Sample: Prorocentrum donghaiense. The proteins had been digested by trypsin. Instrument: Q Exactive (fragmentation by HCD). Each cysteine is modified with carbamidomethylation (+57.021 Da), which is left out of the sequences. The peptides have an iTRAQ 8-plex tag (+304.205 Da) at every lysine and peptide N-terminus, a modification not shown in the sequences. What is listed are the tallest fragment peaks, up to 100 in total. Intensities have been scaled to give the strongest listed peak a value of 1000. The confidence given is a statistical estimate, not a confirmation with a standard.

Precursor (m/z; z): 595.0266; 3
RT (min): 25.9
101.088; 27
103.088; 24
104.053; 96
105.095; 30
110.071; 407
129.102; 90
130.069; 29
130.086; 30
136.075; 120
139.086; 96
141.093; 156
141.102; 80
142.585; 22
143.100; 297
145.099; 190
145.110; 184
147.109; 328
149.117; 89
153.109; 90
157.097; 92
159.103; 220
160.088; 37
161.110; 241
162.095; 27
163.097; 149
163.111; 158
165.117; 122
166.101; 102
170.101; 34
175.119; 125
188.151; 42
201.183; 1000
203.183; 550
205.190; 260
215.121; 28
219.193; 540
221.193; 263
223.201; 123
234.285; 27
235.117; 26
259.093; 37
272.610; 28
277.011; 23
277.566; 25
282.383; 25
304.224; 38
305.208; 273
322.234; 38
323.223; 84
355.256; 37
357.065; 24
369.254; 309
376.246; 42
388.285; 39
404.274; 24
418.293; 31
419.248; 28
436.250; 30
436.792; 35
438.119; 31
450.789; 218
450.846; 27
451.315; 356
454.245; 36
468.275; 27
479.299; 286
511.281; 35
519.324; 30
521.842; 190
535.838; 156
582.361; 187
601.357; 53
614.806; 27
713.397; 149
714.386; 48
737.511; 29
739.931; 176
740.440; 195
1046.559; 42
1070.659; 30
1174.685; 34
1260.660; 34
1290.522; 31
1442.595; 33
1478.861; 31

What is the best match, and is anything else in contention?
KYGIMMK
P(correct): 0.99

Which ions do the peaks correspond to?
104.053 = imm. M | 136.075 = imm. Y | 305.208 = whole tag | 369.254 = b1^2+ | 450.789 = b2^2+ | 451.315 = y1 | 479.299 = b3^2+ | 535.838 = b4^2+ | 582.361 = y2 | 601.357 = b5^2+ | 713.397 = y3 | 737.511 = b1 | 1046.559 = y6 | 1070.659 = b4

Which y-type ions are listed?
y1, y2, y3 and y6.